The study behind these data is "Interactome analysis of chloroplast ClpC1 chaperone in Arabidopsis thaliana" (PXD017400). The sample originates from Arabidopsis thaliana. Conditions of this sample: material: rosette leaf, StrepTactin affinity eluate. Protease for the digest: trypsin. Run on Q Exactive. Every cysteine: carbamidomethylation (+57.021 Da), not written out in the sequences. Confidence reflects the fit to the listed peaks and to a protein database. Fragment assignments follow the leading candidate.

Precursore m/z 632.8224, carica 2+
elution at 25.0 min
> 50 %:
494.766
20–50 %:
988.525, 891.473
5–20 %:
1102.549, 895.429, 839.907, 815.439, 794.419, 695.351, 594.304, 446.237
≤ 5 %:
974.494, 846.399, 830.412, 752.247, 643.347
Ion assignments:
594.304  y5
695.351  y6
794.419  y7
891.473  y8
446.237  y8^2
988.525  y9
494.766  y9^2
Best hit: FEPPVTAQYGR (confidence 99%)
Elemental formula: C58H85N15O17; Error: +4.3 ppm; Explained intensity: 82%; Cleavages seen: 5 of 10; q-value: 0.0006